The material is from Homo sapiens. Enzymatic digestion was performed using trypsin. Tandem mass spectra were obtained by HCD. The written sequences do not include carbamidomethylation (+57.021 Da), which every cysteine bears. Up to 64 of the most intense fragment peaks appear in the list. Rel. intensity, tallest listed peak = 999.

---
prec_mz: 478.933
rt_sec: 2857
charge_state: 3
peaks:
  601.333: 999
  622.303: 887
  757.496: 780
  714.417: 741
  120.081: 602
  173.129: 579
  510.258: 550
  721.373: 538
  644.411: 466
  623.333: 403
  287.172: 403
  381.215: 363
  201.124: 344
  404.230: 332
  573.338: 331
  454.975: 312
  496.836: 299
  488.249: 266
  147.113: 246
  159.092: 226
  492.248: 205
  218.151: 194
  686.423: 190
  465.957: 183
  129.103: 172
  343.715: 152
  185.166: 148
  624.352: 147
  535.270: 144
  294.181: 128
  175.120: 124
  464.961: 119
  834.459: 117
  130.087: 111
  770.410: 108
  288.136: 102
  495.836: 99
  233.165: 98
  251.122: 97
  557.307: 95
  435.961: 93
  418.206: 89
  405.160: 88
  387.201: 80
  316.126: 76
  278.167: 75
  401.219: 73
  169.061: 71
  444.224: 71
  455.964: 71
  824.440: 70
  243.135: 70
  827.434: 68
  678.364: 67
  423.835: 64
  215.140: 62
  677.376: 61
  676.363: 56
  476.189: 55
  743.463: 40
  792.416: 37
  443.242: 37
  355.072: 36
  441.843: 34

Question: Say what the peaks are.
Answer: y1 +K = 147.11, y2 +A = 218.15, y3 +W = 404.23, y4 +M = 535.27, y5 +S = 622.30, y6 +V = 721.37, y7 +I = 834.46, b3 +TER = 387.20, b4 +T = 488.25, b5 +I = 601.33, b6 +I = 714.42, y1-H2O = 129.10, y1-NH3 = 130.09, y2-NH3 = 201.12, a5 = 573.34, a6 = 686.42, internal SMW = 405.16, Imm-W = 159.09

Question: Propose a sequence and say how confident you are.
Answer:
  TERTIIVSMWAK - very strong

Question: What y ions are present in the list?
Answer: y1, y2, y3, y4, y5, y6 and y7.

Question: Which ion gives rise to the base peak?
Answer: m/z 601.333, ion b5, the first 5 residues (TERTI), charge 1+.

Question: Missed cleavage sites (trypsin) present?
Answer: The number of missed sites is 1: after R3.